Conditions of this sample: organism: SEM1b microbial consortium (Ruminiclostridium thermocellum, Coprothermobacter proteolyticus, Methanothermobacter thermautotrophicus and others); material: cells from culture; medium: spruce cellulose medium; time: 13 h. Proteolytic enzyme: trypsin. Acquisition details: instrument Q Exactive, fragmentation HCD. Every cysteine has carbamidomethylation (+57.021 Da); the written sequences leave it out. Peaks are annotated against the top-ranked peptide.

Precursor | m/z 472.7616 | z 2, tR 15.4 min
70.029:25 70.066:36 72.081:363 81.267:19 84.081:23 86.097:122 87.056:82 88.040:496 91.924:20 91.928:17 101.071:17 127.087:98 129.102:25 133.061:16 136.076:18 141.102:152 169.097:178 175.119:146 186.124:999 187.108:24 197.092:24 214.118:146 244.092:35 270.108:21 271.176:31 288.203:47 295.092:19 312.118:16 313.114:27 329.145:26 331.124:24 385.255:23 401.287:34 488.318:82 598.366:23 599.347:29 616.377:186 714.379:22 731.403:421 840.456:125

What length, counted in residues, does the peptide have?
9 amino acid residues.

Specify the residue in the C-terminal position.
Arginine, written R.

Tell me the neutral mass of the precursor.
943.509 Da, obtained as 2 × (m/z − 1.00728).

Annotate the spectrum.
  186.124 a2
  88.040 imm. D
  731.403 y7
  72.081 imm. V
  616.377 y6
  175.119 y1
  214.118 b2
  86.097 imm. L/I
  488.318 y4
  87.056 a1
  288.203 y2
  244.092 int DGA
  271.176 y2-NH3
  599.347 y6-NH3
  329.145 b3
  197.092 b2-NH3
  598.366 y6-H2O
  714.379 y7-NH3
  312.118 b3-NH3

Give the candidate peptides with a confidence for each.
* NVDGATVIR (0.99)

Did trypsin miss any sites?
None were missed.

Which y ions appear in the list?
y1, y2, y4, y6 and y7.

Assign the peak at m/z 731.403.
At m/z 731.403: y7, corresponding to the last 7 residues (DGATVIR), charge 1+.

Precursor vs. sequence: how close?
Taking 472.7616 as the calculated m/z, the error equals 0.0 ppm.